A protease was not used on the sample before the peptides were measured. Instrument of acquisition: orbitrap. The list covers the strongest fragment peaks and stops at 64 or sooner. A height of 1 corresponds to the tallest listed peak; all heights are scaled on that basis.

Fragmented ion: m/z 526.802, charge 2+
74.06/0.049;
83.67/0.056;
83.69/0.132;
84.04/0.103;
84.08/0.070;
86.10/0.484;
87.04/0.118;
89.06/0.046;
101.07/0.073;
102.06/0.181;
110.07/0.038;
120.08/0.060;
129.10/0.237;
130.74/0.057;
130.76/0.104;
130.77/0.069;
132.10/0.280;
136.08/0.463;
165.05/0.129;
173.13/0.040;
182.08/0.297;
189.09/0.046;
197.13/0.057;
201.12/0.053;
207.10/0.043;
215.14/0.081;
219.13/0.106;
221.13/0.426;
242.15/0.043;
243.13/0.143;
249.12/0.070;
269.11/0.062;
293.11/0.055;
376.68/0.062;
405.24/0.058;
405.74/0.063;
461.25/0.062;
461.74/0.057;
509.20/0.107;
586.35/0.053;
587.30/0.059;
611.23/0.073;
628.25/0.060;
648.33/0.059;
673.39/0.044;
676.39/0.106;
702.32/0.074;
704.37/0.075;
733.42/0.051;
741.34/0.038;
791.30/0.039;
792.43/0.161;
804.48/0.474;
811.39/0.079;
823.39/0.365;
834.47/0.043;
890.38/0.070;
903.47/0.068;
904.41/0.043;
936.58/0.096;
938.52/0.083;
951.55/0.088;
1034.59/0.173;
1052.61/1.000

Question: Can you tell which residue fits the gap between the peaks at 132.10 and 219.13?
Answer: Observed difference: 87.03. Matching residue: serine (S). Residue mass: 87.03.

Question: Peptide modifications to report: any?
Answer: None to report.

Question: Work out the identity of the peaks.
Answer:
m/z 86.10: immonium L/I
m/z 804.48: y7
m/z 221.13: a2
m/z 132.10: y1
m/z 102.06: immonium E
m/z 676.39: y6
m/z 219.13: y2
m/z 84.04: immonium E-H2O
m/z 951.55: y8
m/z 84.08: immonium K-NH3
m/z 249.12: b2
m/z 461.25: b8++
m/z 120.08: immonium F
m/z 201.12: y2-H2O
m/z 733.42: b6
m/z 74.06: a1
m/z 834.47: b7

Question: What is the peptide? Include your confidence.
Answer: TFKEKVTSL
Conf.: 99%